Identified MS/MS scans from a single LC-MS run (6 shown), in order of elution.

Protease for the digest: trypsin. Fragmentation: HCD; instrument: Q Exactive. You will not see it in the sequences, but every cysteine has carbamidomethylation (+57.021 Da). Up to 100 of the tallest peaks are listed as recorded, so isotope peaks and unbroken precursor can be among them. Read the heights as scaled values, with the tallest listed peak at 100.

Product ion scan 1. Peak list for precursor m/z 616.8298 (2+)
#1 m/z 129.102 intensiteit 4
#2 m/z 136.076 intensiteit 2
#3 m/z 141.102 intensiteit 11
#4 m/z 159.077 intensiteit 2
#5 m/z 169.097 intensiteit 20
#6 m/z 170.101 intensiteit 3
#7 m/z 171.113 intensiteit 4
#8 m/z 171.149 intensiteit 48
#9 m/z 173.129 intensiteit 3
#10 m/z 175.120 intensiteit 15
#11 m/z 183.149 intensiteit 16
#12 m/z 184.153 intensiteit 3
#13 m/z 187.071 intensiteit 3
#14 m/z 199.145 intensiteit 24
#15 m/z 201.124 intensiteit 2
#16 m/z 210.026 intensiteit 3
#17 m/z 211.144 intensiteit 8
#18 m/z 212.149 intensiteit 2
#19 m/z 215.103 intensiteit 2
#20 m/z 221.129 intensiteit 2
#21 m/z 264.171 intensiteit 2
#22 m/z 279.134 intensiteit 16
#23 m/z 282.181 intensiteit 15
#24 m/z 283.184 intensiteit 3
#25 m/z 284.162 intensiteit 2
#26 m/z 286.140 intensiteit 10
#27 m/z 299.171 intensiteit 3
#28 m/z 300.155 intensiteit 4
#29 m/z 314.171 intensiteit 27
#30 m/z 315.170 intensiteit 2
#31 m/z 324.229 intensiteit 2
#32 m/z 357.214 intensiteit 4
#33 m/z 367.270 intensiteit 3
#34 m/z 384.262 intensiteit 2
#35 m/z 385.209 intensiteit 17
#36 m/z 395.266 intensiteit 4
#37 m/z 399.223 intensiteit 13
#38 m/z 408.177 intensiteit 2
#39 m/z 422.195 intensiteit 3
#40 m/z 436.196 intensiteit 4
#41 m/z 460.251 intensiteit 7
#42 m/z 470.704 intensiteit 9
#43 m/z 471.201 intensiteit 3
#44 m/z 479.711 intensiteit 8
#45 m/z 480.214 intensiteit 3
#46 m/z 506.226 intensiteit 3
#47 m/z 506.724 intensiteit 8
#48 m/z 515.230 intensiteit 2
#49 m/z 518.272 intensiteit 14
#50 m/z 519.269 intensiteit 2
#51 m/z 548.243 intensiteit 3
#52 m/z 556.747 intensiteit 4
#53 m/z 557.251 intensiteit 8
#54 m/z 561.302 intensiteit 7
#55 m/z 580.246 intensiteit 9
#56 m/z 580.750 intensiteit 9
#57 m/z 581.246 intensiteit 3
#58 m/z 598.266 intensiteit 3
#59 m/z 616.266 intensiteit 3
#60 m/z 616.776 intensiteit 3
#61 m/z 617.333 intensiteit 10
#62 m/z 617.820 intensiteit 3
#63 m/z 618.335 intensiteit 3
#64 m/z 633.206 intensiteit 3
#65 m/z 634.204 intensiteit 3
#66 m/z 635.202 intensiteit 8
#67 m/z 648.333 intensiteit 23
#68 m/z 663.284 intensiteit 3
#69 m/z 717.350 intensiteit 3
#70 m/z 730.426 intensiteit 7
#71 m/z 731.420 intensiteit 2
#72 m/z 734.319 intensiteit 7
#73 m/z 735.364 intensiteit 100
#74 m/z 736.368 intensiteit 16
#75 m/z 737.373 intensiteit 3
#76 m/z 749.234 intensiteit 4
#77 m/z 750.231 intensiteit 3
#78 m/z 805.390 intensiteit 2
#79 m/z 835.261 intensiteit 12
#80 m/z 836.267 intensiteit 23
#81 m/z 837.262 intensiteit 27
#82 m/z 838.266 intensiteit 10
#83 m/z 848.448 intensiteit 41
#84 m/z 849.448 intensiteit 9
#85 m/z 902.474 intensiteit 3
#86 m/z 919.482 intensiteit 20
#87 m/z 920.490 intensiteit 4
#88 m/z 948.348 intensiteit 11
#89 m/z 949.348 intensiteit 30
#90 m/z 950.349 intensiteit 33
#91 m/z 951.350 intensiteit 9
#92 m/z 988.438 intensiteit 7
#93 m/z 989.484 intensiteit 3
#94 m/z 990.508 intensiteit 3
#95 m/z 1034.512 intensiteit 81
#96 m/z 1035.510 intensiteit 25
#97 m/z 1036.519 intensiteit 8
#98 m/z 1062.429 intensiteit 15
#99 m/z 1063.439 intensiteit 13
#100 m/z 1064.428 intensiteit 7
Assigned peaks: y1 +R at 175.120; y4 +AVD at 460.251; y5 +T at 561.302; y6 +S at 648.333; y7 +S at 735.364; y8 +I at 848.448; y9 +A at 919.482; y10 +D at 1034.512; b2 +VV at 199.145; b3 +D at 314.171; b4 +A at 385.209; y7-18 at 717.350; a2 at 171.149; a4 at 357.214; int. DA-28 at 159.077; int. AV at 171.113; int. IS-28 at 173.129; int. DA at 187.071; int. IS at 201.124; int. VD at 215.103; int. VDA at 286.140; int. DAI at 300.155; int. VDAI at 399.223; y7 M+1 at 736.368; y7 M+2 at 737.373; y8 M+1 at 849.448; y9 M+1 at 920.490; y10 M+1 at 1035.510; y10 M+2 at 1036.519
Top candidate: VVDAISSTAVDR
Match probability: 0.99
Calculated monoisotopic mass: 1231.6408 Da
Bond coverage: 8 of 11
Observed mass: 1231.645 Da

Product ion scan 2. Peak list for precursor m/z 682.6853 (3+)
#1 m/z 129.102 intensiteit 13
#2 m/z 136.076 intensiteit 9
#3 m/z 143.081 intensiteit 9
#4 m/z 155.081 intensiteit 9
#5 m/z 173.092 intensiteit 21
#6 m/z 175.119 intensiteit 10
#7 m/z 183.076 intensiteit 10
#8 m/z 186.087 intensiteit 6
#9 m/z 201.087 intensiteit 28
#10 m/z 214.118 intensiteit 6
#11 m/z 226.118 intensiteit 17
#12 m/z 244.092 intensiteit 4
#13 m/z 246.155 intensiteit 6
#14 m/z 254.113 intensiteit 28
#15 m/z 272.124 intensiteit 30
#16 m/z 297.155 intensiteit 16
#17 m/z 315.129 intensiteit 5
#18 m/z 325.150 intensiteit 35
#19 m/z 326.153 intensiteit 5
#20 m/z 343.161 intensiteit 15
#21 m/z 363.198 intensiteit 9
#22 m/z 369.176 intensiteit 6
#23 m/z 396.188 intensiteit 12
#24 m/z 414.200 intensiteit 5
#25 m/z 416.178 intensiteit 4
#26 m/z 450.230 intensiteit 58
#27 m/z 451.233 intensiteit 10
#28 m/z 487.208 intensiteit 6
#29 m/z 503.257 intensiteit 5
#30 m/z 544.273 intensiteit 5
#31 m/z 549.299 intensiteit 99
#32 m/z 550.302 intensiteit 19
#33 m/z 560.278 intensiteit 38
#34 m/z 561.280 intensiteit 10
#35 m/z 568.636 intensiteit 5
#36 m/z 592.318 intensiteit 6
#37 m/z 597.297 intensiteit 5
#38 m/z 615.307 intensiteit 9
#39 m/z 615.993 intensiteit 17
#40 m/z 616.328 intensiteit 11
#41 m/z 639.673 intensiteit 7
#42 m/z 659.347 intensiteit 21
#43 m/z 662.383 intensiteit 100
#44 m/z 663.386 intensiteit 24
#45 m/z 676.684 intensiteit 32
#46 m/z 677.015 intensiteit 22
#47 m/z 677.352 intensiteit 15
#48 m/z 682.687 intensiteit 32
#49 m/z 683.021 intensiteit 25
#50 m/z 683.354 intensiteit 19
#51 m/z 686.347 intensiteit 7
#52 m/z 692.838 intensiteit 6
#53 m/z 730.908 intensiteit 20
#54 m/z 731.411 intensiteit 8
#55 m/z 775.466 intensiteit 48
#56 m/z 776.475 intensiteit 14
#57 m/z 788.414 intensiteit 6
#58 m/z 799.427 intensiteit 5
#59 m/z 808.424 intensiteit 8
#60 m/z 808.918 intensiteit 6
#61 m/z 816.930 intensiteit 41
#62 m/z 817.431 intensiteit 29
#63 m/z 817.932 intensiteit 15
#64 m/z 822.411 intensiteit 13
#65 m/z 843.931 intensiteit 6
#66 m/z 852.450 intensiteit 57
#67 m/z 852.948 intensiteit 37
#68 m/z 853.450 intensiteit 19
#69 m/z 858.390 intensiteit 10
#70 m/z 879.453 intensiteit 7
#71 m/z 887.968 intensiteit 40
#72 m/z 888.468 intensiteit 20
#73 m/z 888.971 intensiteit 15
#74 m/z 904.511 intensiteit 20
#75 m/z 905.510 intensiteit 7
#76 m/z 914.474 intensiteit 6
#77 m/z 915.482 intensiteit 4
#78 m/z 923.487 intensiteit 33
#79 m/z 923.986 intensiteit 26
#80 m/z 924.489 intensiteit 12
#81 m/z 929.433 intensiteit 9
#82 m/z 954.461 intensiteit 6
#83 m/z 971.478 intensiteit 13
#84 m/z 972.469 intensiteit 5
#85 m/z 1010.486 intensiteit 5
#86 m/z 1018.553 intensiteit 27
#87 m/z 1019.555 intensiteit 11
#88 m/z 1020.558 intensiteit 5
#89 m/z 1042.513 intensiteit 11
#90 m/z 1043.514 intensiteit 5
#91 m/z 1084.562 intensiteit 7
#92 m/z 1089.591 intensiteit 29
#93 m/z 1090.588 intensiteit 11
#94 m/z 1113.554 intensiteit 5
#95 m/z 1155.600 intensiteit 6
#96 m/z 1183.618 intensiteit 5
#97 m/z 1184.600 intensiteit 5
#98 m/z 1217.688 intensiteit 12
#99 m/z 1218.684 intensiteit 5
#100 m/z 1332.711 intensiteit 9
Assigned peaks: y1 +R at 175.119; y3 +TS at 363.198; y4 +S at 450.230; y5 +V at 549.299; y6 +L at 662.383; y7 +L at 775.466; y8 +E at 904.511; y9 +N at 1018.553; y10 +A at 1089.591; y11 +K at 1217.688; y12 +D at 1332.711; y13^2+ +K at 730.908; y14^2+ +D at 788.414; y15^2+ +G at 816.930; y16^2+ +A at 852.450; y17^2+ +A at 887.968; y17^3+ at 592.318; y18^2+ +A at 923.487; y18^3+ at 615.993; y19^3+ +A at 639.673; b2 +EA at 201.087; b3 +A at 272.124; b4 +A at 343.161; b5 +A at 414.200; b14^2+ at 692.838; y15-17^2+ at 808.424; y16-17^2+ at 843.931; y17-17^2+ at 879.453; y18-18^2+ at 914.474; b2-18 at 183.076; b3-18 at 254.113; b4-18 at 325.150; b5-18 at 396.188; b11-18 at 1010.486; a2 at 173.092; prec-18^3+ at 676.684; prec^3+ at 682.687; int. AA at 143.081; int. AN at 186.087; int. AAA at 214.118; int. NE at 244.092; int. ANE at 315.129; int. GDKD at 416.178; b4-18 M+1 at 326.153; y4 M+1 at 451.233; y5 M+1 at 550.302; y18^3+ M+1 at 616.328; y6 M+1 at 663.386; prec-18^3+ M+1 at 677.015; prec-18^3+ M+2 at 677.352; prec^3+ M+1 at 683.021; prec^3+ M+2 at 683.354; y13^2+ M+1 at 731.411; y7 M+1 at 776.475; y15-17^2+ M+1 at 808.918; y15^2+ M+1 at 817.431; y15^2+ M+2 at 817.932; y16^2+ M+1 at 852.948; y16^2+ M+2 at 853.450; y17^2+ M+1 at 888.468; y17^2+ M+2 at 888.971; y8 M+1 at 905.510; y18^2+ M+1 at 923.986; y18^2+ M+2 at 924.489; y9 M+1 at 1019.555; y9 M+2 at 1020.558; y10 M+1 at 1090.588; y11 M+1 at 1218.684
Top candidate: EAAAAGDKDKANELLVSTSR
Match probability: 0.99
Calculated monoisotopic mass: 2045.0389 Da
Bond coverage: 18 of 19
Observed mass: 2045.034 Da

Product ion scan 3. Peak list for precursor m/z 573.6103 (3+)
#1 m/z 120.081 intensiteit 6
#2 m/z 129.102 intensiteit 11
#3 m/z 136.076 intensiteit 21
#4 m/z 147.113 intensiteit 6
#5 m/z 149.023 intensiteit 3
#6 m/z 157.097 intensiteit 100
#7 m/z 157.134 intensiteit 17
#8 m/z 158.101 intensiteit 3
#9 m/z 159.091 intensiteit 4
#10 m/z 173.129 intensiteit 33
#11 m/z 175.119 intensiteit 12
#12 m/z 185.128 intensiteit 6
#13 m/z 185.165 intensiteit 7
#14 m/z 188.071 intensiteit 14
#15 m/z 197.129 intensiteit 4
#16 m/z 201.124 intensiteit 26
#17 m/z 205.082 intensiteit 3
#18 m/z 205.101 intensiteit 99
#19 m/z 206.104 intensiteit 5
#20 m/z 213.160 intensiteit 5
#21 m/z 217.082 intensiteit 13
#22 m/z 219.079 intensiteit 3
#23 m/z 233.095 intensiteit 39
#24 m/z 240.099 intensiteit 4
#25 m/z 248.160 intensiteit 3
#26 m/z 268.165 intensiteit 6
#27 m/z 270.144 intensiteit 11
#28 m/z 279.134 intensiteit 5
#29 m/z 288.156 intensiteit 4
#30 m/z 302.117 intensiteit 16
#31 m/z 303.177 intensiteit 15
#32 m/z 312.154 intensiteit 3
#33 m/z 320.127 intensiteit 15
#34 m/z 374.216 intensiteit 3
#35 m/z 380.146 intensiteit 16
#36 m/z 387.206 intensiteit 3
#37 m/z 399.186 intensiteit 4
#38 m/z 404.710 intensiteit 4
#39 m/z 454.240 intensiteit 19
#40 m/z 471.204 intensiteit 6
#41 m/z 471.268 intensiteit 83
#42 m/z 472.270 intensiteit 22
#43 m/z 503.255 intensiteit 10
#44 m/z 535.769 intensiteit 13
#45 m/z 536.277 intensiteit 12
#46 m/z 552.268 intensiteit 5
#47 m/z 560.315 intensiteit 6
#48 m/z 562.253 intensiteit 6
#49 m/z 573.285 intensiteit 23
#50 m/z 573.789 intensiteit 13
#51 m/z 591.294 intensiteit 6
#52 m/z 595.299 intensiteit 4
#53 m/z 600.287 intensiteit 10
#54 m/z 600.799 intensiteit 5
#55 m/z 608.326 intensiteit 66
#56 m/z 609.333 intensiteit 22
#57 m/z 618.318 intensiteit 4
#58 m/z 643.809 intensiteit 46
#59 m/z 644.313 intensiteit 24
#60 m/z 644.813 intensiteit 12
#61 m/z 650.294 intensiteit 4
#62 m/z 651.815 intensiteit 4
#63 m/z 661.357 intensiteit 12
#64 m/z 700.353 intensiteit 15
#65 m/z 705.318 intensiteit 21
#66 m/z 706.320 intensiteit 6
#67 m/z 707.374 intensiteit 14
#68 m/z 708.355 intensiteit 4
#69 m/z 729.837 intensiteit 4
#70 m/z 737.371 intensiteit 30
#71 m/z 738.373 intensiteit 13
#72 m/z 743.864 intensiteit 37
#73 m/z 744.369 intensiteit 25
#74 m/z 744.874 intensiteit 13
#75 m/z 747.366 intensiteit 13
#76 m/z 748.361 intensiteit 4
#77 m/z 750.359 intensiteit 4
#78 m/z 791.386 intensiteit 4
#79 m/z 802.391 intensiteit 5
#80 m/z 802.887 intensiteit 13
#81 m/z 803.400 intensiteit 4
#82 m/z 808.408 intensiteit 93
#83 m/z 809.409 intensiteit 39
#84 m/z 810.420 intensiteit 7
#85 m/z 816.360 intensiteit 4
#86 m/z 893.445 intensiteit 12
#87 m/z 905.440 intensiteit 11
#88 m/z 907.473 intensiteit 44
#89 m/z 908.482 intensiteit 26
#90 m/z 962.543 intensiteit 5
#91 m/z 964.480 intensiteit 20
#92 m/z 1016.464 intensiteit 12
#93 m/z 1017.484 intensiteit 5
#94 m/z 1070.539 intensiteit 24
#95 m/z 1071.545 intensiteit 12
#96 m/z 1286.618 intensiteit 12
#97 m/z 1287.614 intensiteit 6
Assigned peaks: y1 +R at 175.119; y2 +Q at 303.177; y3 +A at 374.216; y4 +P at 471.268; y5 +H at 608.326; y6 +E at 737.371; y7 +A at 808.408; y7^2+ at 404.710; y8 +V at 907.473; y8^2+ at 454.240; y9 +Y at 1070.539; y9^2+ at 535.769; y10^2+ +E at 600.287; y11 +S at 1286.618; y11^2+ at 643.809; y12^2+ +L at 700.353; y13^2+ +S at 743.864; b2 +TM at 233.095; b3 +S at 320.127; y5-17 at 591.294; y7-17 at 791.386; b3-18 at 302.117; a2 at 205.101; int. SL-28 at 173.129; int. SL at 201.124; int. SE at 217.082; int. MS at 219.079; int. SLS-18 at 270.144; int. SLS at 288.156; int. SEY at 380.146; imm Y at 136.076; a2 M+1 at 206.104; y4 M+1 at 472.270; y5 M+1 at 609.333; y11^2+ M+1 at 644.313; y11^2+ M+2 at 644.813; y6 M+1 at 738.373; y13^2+ M+1 at 744.369; y13^2+ M+2 at 744.874; y7 M+1 at 809.409; y7 M+2 at 810.420; y8 M+1 at 908.482; y9 M+1 at 1071.545; y11 M+1 at 1287.614
Top candidate: TMSLSEYVAEHPAQR
Match probability: 0.99
Calculated monoisotopic mass: 1717.8094 Da
Bond coverage: 13 of 14
Observed mass: 1717.809 Da

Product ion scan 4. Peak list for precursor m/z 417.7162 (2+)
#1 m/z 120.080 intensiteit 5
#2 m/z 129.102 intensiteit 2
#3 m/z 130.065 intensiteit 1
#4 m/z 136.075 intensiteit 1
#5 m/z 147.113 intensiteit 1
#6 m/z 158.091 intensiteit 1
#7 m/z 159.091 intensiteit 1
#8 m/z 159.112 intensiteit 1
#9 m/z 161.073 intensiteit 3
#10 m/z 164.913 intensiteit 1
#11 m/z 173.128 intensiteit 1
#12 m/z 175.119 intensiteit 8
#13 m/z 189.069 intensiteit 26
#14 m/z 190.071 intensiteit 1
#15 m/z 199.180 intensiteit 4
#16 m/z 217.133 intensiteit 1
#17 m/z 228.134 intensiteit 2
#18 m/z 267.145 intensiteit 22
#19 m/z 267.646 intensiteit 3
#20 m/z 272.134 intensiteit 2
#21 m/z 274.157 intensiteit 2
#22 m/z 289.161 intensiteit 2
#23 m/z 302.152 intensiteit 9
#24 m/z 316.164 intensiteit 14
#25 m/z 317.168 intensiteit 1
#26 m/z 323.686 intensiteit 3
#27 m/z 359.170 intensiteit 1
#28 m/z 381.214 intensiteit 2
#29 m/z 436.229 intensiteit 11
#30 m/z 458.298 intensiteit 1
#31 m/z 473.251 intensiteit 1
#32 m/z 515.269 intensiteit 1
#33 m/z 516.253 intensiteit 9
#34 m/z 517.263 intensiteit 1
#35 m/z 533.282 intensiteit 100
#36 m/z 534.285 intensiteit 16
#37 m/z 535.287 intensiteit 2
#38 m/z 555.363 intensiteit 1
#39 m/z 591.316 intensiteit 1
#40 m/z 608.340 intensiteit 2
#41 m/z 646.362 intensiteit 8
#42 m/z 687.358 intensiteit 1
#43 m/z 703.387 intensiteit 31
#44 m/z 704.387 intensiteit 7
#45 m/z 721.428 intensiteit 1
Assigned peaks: y1 +R at 175.119; y2 +N at 289.161; y3 +F at 436.229; y4 +P at 533.282; y4^2+ at 267.145; y5 +L at 646.362; y5^2+ at 323.686; y6 +G at 703.387; b2 +MG at 189.069; b3 +L at 302.152; y1-17 at 158.091; y2-17 at 272.134; y4-18 at 515.269; y4-17 at 516.253; a2 at 161.073; a3 at 274.157; int. PFN at 359.170; imm F at 120.080; b2 M+1 at 190.071; y4^2+ M+1 at 267.646; y4 M+1 at 534.285; y4 M+2 at 535.287; y6 M+1 at 704.387
Top candidate: MGLPFNR
Match probability: 0.99
Calculated monoisotopic mass: 833.4218 Da
Bond coverage: 6 of 6
Observed mass: 833.418 Da

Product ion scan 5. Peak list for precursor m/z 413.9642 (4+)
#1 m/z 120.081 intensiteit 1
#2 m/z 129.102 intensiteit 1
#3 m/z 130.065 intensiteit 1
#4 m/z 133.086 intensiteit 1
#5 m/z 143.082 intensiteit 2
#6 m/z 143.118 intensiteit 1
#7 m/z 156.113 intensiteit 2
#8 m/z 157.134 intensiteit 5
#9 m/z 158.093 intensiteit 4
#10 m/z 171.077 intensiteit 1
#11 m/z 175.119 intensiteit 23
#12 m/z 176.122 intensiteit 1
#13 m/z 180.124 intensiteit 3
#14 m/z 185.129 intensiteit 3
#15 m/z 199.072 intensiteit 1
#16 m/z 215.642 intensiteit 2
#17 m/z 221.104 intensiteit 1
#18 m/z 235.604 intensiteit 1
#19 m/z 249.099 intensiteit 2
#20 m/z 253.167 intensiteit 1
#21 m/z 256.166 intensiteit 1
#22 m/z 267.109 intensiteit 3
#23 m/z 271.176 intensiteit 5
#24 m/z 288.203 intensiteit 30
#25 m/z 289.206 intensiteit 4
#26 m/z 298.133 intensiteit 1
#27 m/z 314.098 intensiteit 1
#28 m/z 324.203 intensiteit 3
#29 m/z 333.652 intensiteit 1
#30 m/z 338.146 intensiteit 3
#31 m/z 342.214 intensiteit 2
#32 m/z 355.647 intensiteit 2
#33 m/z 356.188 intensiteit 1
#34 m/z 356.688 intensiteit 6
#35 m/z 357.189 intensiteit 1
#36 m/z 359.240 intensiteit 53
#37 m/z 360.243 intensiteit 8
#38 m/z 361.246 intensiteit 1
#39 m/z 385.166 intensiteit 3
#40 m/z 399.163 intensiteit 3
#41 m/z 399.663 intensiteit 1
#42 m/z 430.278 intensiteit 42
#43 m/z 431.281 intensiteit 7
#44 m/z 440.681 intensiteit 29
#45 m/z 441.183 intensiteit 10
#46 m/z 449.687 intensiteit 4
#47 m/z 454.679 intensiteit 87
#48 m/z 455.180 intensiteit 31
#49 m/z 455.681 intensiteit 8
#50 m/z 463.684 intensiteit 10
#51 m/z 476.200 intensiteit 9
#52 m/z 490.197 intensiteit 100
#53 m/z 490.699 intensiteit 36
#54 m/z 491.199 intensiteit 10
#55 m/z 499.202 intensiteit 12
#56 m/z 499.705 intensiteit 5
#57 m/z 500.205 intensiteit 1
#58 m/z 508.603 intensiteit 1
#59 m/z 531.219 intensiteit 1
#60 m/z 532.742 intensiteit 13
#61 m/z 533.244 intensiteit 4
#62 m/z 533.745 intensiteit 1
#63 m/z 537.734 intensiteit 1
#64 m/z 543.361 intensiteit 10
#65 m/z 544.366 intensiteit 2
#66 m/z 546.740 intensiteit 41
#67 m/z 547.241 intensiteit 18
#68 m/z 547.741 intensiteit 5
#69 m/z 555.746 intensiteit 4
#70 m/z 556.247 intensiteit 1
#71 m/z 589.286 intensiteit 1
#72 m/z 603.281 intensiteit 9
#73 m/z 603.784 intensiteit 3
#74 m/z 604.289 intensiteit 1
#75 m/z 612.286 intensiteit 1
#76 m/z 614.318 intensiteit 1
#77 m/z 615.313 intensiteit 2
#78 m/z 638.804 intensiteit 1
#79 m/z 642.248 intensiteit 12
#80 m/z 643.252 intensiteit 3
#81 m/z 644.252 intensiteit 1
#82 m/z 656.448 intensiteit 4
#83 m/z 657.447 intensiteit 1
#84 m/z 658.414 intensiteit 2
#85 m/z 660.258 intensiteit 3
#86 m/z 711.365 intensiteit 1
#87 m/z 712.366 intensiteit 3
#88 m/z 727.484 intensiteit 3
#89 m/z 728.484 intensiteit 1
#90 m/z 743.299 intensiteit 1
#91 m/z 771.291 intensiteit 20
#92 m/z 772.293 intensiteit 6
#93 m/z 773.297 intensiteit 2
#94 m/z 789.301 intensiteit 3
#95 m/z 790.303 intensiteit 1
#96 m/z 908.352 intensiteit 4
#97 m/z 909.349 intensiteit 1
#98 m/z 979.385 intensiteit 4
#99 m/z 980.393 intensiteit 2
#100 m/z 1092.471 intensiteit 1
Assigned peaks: y1 +R at 175.119; y2 +L at 288.203; y3 +A at 359.240; y3^2+ at 180.124; y4 +A at 430.278; y4^2+ at 215.642; y5 +L at 543.361; y6 +L at 656.448; y7 +A at 727.484; y14^3+ at 508.603; b6 at 660.258; b7 +E at 789.301; b8^2+ +H at 463.684; b9^2+ +A at 499.202; b10^2+ +L at 555.746; b11^2+ +L at 612.286; y1-17 at 158.093; y2-17 at 271.176; y3-17 at 342.214; b2-18 at 199.072; b3-18 at 314.098; b4-18^2+ at 235.604; b6-18 at 642.248; b7-18 at 771.291; b8-18 at 908.352; b8-18^2+ at 454.679; b9-18 at 979.385; b9-18^2+ at 490.197; b10-18 at 1092.471; b10-18^2+ at 546.740; b11-18^2+ at 603.281; b12-18^2+ at 638.804; int. AA at 143.082; int. AL-28 at 157.134; int. AL at 185.129; int. EH-18 at 249.099; int. LAA at 256.166; int. EH at 267.109; int. EHA at 338.146; y1 M+1 at 176.122; y2 M+1 at 289.206; y3 M+1 at 360.243; y3 M+2 at 361.246; y4 M+1 at 431.281; b8-18^2+ M+1 at 455.180; b8-18^2+ M+2 at 455.681; b9-18^2+ M+1 at 490.699; b9-18^2+ M+2 at 491.199; b9^2+ M+1 at 499.705; b9^2+ M+2 at 500.205; y5 M+1 at 544.366; b10-18^2+ M+1 at 547.241; b10-18^2+ M+2 at 547.741; b10^2+ M+1 at 556.247; b11-18^2+ M+1 at 603.784; b11-18^2+ M+2 at 604.289; b6-18 M+1 at 643.252; b6-18 M+2 at 644.252; y6 M+1 at 657.447; y7 M+1 at 728.484; b7-18 M+1 at 772.293; b7-18 M+2 at 773.297; b7 M+1 at 790.303; b8-18 M+1 at 909.349; b9-18 M+1 at 980.393
Top candidate: ESDRGDEHALLAALR
Match probability: 0.99
Calculated monoisotopic mass: 1651.8278 Da
Bond coverage: 10 of 14
Observed mass: 1651.828 Da

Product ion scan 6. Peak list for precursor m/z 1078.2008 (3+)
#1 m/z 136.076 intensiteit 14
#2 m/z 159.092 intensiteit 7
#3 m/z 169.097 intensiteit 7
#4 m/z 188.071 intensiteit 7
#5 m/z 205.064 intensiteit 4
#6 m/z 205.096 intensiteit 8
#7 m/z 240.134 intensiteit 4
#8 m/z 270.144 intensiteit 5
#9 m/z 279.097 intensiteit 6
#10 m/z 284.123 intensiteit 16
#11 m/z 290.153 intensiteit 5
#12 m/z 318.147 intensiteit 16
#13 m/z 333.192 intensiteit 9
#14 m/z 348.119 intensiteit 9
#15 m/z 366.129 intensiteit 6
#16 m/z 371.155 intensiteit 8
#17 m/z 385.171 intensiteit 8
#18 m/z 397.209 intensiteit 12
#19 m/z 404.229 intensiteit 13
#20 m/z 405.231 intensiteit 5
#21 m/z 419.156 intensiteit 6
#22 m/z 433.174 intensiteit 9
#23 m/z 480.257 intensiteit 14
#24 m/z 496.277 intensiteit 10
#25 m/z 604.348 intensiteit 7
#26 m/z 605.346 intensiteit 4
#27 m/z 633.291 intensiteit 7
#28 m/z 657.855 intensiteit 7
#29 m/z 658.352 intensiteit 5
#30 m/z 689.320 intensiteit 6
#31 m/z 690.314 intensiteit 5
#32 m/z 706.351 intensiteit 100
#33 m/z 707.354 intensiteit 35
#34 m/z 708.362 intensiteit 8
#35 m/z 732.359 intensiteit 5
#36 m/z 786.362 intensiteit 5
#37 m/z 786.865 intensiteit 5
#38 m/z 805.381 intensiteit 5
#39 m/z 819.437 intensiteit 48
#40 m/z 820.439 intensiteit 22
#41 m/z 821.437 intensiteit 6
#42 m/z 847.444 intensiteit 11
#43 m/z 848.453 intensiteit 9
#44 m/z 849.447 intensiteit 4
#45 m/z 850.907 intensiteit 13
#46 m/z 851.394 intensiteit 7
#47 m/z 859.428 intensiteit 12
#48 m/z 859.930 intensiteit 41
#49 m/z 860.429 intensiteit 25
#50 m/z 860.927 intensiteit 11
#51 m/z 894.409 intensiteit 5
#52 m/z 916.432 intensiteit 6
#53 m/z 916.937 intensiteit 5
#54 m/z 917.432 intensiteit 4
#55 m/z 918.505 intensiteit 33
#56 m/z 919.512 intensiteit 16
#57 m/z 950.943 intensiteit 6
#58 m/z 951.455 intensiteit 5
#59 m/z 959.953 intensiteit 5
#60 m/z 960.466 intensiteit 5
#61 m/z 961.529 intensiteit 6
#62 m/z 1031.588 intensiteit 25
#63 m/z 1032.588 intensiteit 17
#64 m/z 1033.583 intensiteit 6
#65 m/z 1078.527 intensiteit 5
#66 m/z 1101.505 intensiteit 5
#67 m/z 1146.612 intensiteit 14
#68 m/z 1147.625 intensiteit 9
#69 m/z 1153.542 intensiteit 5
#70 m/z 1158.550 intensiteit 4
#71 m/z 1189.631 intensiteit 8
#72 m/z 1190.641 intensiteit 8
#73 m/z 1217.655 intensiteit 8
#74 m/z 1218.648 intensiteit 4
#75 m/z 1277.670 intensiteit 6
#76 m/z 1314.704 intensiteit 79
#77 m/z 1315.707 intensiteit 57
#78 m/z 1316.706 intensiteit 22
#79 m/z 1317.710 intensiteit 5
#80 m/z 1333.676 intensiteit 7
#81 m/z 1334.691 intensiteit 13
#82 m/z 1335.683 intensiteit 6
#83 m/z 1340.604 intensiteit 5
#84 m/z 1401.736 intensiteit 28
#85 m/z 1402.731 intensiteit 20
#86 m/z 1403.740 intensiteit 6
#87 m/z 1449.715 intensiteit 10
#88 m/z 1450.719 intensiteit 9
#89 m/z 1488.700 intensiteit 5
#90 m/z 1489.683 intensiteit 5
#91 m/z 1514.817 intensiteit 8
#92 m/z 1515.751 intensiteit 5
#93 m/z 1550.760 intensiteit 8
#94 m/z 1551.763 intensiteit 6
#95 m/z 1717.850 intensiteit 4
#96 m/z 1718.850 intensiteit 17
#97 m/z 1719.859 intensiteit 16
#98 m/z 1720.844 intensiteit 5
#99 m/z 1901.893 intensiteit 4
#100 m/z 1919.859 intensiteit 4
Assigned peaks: y4 at 480.257; y6 +PE at 706.351; y7 +I at 819.437; y8 +V at 918.505; y9 +L at 1031.588; y10 +D at 1146.612; y11 +A at 1217.655; y12 +P at 1314.704; y12^2+ at 657.855; y13 +S at 1401.736; y14 +L at 1514.817; b2 +M[Oxidation]G at 205.064; b3 +I at 318.147; b4 +D at 433.174; b7 +SGL at 690.314; b18^2+ at 916.432; b19^2+ +S at 959.953; b22^2+ +PAD at 1101.505; y6-17 at 689.320; y23-18^2+ at 1189.631; y28-17^2+ at 1449.715; b16-18^2+ at 786.362; b19-18^2+ at 950.943; a3 at 290.153; int. PA at 169.097; int. GF at 205.096; int. PAD at 284.123; int. SPAD at 371.155; int. PADL at 397.209; int. PADLV at 496.277; y12^2+ M+1 at 658.352; y6 M+1 at 707.354; y6 M+2 at 708.362; b16-18^2+ M+1 at 786.865; y7 M+1 at 820.439; y7 M+2 at 821.437; b18^2+ M+1 at 916.937; b18^2+ M+2 at 917.432; y8 M+1 at 919.512; y9 M+1 at 1032.588; y9 M+2 at 1033.583; y10 M+1 at 1147.625; y11 M+1 at 1218.648; y12 M+1 at 1315.707; y12 M+2 at 1316.706; y12 M+3 at 1317.710; y13 M+1 at 1402.731; y13 M+2 at 1403.740
Top candidate: M[Oxidation]GIDSGLM[Oxidation]GLGHSSITELSPADLVIPEGFTR
Match probability: 0.98
Calculated monoisotopic mass: 3231.5792 Da
Bond coverage: 14 of 30
Observed mass: 3231.581 Da
Likely also present: YDSAPATDGSGTALGWTVAWK [z=2] - b2 at 279.097; y2 at 333.192; b3 at 366.129; y3 at 404.229; y5 at 604.348; y7 at 847.444; y17 at 1717.850